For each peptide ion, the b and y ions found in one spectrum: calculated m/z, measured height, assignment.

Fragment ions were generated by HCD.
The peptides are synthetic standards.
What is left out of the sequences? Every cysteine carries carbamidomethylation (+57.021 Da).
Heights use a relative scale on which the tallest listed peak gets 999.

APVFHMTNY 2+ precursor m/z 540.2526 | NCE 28
169.097 400 b2
182.081 999 y1
268.166 110 b3
296.124 270 y2
342.170 20 b6^2
392.694 60 b7^2
397.172 60 y3
449.716 140 b8^2
504.734 849 y8^2
528.212 60 y4
552.293 170 b5
665.271 140 y5
683.333 240 b6
784.381 270 b7
812.340 290 y6
898.424 350 b8
911.408 440 y7
1008.461 160 y8

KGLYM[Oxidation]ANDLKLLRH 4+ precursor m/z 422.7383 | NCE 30
156.077 210 y1
186.124 40 b2
269.677 100 y4^2
298.855 20 y7^3
299.208 180 b3
305.157 100 b5^2
312.178 120 y2
333.724 110 y5^2
390.266 410 y6^2
425.262 340 y3
447.780 180 y7^2
462.271 999 b4
504.801 290 y8^2
538.346 629 y4
540.320 529 y9^2
609.307 70 b5
613.837 90 y10^2
666.441 190 y5
680.344 30 b6
695.369 40 y11^2
779.525 50 y6
894.552 30 y7
1079.632 10 y9

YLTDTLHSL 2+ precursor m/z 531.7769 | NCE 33
110.071 360 imm(H)
132.102 60 y1
219.134 100 y2
277.155 400 b2
356.193 869 y3
378.202 40 b3
466.230 20 b8^2
469.277 90 y4
570.325 190 y5
685.352 190 y6
786.399 999 y7
899.483 170 y8